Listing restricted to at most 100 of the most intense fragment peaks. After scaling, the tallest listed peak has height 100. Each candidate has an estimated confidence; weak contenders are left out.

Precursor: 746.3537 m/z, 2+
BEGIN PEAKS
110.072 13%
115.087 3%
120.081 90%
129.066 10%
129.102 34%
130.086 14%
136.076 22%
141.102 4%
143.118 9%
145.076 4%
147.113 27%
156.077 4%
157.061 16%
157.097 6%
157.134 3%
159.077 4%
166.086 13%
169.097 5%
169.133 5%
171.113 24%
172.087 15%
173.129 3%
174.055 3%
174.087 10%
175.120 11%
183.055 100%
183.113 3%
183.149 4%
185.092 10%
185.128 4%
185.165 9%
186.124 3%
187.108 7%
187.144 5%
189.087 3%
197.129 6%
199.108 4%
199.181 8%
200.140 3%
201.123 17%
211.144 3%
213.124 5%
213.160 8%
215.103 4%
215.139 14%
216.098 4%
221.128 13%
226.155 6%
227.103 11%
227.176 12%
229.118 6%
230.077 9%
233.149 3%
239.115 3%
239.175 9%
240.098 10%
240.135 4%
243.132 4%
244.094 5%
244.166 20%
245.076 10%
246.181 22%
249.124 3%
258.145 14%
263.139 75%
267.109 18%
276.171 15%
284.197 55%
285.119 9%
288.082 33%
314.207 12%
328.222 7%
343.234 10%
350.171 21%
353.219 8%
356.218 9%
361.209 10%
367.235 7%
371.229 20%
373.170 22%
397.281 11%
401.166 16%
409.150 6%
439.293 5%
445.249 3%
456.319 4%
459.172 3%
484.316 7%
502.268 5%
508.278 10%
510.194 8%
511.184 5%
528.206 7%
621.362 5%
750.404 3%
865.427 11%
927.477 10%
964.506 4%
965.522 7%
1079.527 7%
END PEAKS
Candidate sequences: {"(fo)-QQQDVDELFDVK": "high"}
Modified residues: formylation on the N-terminus; Calculated mass: 1490.6889 Da; Error: +2.6 ppm; Share of listed intensity explained: 26%; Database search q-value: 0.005; Observed mass: 1490.693 Da; Residues the ladder does not order: none
Ions assigned:
| m/z | ion |
|---|---|
| 120.081 | immonium F |
| 129.066 | a1 |
| 129.102 | y1-H2O |
| 130.086 | y1-NH3 |
| 147.113 | y1 |
| 157.061 | b1 |
| 246.181 | y2 |
| 267.109 | b2-H2O |
| 285.119 | b2 |
| 361.209 | y3 |
| 459.172 | internal DVDE |
| 508.278 | y4 |
| 510.194 | b4-H2O |
| 511.184 | b4-NH3 |
| 528.206 | b4 |
| 621.362 | y5 |
| 750.404 | y6 |
| 865.427 | y7 |
| 964.506 | y8 |
| 1079.527 | y9 |

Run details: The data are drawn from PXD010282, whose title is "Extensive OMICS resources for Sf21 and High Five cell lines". Organisms in this study: Spodoptera frugiperda and Trichoplusia ni. Experimental condition: strain: Sf21; material: cells; extract: tryptic peptides, high pH reversed-phase prefractionated; method: MaxQuant Andromeda peak list, HCD FTMS. Proteins were subjected to digestion with trypsin. Fragments with a clear isotope pattern were recalculated as singly charged ions.